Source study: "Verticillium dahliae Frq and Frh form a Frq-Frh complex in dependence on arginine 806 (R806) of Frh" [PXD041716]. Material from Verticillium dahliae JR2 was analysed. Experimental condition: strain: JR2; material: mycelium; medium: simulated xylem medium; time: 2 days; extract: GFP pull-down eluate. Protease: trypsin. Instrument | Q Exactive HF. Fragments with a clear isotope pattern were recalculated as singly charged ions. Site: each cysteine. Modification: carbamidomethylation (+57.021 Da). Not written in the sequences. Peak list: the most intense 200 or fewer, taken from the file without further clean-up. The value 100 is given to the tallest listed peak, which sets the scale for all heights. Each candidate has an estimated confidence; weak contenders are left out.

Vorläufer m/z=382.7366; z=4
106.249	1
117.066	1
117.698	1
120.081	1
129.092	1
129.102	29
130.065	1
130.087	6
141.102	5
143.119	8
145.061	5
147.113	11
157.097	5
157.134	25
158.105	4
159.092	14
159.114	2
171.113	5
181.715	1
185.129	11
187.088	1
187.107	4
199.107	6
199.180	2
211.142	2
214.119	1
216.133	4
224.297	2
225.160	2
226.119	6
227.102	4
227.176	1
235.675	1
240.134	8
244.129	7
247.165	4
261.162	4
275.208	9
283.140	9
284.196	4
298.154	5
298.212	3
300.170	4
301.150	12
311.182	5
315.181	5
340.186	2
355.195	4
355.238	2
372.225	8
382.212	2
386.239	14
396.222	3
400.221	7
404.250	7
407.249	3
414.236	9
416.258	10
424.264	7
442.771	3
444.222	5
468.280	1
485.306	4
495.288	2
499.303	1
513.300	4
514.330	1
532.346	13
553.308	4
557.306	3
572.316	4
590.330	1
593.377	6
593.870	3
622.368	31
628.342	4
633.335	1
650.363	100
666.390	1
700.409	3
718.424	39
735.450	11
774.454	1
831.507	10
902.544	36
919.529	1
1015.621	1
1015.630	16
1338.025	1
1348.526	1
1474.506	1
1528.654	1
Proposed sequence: VSGVGLLALWKEKK (0.99)
Elemental formula: C72H122N18O18 | Calculated mass: 1526.9184 Da | Precursor error: -0.8 ppm | Bond coverage: 12 of 13 | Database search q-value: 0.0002 | Precursor neutral mass: 1526.917 Da
Assignments: {"129.102": "y1-H2O", "130.087": "y1-NH3", "147.113": "y1", "159.092": "imm W", "159.114": "a2", "187.107": "b2", "214.119": "internal GVG", "216.133": "a3", "226.119": "b3-H2O", "244.129": "b3", "275.208": "y2", "284.196": "internal GLL", "298.212": "internal LLA", "301.150": "internal SGVG", "372.225": "a5", "386.239": "y3-H2O", "400.221": "b5", "404.250": "y3", "407.249": "y6-H2O++", "416.258": "y6++", "442.771": "y7-H2O++", "444.222": "internal WKE", "485.306": "a6", "495.288": "b6-H2O", "499.303": "internal ALWK", "513.300": "b6", "514.330": "y4-H2O", "532.346": "y4", "557.306": "internal LWKE", "572.316": "internal WKEK", "593.377": "y10++", "700.409": "y5-H2O", "718.424": "y5", "831.507": "y6", "902.544": "y7", "1015.630": "y8"}